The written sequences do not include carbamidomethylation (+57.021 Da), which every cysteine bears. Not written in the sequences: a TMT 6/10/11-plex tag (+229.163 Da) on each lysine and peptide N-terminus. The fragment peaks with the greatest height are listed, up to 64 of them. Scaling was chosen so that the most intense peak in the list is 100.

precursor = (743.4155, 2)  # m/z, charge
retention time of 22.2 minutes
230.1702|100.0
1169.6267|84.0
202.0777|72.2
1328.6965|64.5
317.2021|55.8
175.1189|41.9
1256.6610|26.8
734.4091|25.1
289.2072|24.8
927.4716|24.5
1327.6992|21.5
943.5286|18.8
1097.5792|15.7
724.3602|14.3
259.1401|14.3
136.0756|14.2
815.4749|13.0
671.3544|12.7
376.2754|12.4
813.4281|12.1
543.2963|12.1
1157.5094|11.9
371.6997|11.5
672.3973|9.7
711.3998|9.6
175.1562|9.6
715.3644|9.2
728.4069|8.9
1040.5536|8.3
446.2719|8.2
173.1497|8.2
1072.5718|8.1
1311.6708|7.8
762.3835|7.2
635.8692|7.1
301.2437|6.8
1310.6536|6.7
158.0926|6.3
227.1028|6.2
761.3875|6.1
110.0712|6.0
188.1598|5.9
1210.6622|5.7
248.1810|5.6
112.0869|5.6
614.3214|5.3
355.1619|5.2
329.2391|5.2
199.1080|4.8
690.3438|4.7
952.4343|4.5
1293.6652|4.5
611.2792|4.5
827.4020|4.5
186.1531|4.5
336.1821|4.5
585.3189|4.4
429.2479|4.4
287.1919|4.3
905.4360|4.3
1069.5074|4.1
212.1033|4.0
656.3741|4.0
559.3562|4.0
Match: SPEQAANIGITR
Match confidence: very strong, 99%
PTMs: only the fixed ones | Precursor error: +1.0 ppm | Share of listed intensity explained: 56% | Backbone bonds with an ion: 10 of 11 | Protein: Carboxypeptidase regulatory-like domain-containing protein (EU348_17620, A0A411DRC8) | Position in protein: 408-419 | Measured neutral mass: 1484.816 Da | Peptide ends: one end was not made by the enzyme | Order taken from the database: none
Assigned peaks:
230.1702|100.0 <intact tag>
1169.6267|84.0 <y11>
202.0777|72.2 <n/a>
1328.6965|64.5 <n/a>
317.2021|55.8 <b1>
175.1189|41.9 <y1>
1256.6610|26.8 <n/a>
734.4091|25.1 <precursor-H2O++>
289.2072|24.8 <a1>
927.4716|24.5 <b7>
1327.6992|21.5 <n/a>
943.5286|18.8 <y9>
1097.5792|15.7 <b9>
724.3602|14.3 <n/a>
259.1401|14.3 <y2-NH3>
136.0756|14.2 <n/a>
815.4749|13.0 <y8>
671.3544|12.7 <b4>
376.2754|12.4 <n/a>
813.4281|12.1 <b6>
543.2963|12.1 <b3>
1157.5094|11.9 <n/a>
371.6997|11.5 <n/a>
672.3973|9.7 <n/a>
711.3998|9.6 <n/a>
175.1562|9.6 <n/a>
715.3644|9.2 <n/a>
728.4069|8.9 <n/a>
1040.5536|8.3 <b8>
446.2719|8.2 <y4>
173.1497|8.2 <n/a>
1072.5718|8.1 <y10>
1311.6708|7.8 <n/a>
762.3835|7.2 <n/a>
635.8692|7.1 <n/a>
301.2437|6.8 <n/a>
1310.6536|6.7 <n/a>
158.0926|6.3 <y1-NH3>
227.1028|6.2 <internal PE>
761.3875|6.1 <n/a>
110.0712|6.0 <n/a>
188.1598|5.9 <n/a>
1210.6622|5.7 <b10>
248.1810|5.6 <n/a>
112.0869|5.6 <imm R-NH3>
614.3214|5.3 <n/a>
355.1619|5.2 <internal PEQ>
329.2391|5.2 <n/a>
199.1080|4.8 <internal PE-CO>
690.3438|4.7 <n/a>
952.4343|4.5 <n/a>
1293.6652|4.5 <n/a>
611.2792|4.5 <internal PEQAAN>
827.4020|4.5 <n/a>
186.1531|4.5 <n/a>
336.1821|4.5 <n/a>
585.3189|4.4 <y11++>
429.2479|4.4 <y4-NH3>
287.1919|4.3 <n/a>
905.4360|4.3 <n/a>
1069.5074|4.1 <n/a>
212.1033|4.0 <n/a>
656.3741|4.0 <y6-NH3>
559.3562|4.0 <y5>

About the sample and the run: Organism(s): Chryseobacterium sp. P567. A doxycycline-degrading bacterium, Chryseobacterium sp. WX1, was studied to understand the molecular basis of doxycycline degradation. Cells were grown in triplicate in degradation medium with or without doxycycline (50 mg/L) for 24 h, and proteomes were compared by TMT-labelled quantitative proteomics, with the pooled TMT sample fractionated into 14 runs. Experimental condition: strain: WX1; material: cells; time: 24 h; medium: doxycycline degradation medium. enzyme=trypsin. Run on Orbitrap Exploris 480, fragmented with HCD.